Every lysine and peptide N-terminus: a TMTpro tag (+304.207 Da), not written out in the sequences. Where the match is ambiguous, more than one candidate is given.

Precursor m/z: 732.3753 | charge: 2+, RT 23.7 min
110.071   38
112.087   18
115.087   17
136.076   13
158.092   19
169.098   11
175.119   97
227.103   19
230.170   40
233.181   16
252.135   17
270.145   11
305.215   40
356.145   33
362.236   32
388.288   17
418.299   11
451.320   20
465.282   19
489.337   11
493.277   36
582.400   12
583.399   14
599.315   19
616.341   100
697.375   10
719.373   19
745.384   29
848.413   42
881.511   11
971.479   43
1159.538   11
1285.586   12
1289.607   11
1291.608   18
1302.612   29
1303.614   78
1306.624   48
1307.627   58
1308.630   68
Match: GMPEEPATTAR 99%
PTMs: only the fixed ones
Formula: C55[13C]7H103N15[15N]2O21S
Monoisotopic mass: 1462.7411 Da
Mass error: -3.4 ppm
Share of listed intensity explained: 49%
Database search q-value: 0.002
Protein match: Serine/threonine-protein kinase PAK 4 (PAK4, O96013)
Precursor neutral mass: 1462.736 Da
Stretches of unproven order: P3-E4, P6-A10
Peak annotations: R-NH3 immonium = 112.087, y1-NH3 = 158.092, y1 = 175.119, PAT-H2O internal = 252.135, PAT internal = 270.145, cleaved tag = 305.215, PEE internal = 356.145, b1 = 362.236, a2 = 465.282, b2 = 493.277, y6-NH3 = 599.315, y6 = 616.341, b4 = 719.373, y7 = 745.384, b5 = 848.413, y9 = 971.479

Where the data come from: The sample analysed here came from Homo sapiens. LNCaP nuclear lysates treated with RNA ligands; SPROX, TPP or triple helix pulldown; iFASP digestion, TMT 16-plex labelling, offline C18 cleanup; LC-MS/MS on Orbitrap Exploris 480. Conditions of this sample: strain: LNCaP; material: nuclear lysate. Proteins were proteolysed with trypsin. Instrument: Orbitrap Exploris 480; fragmentation: HCD.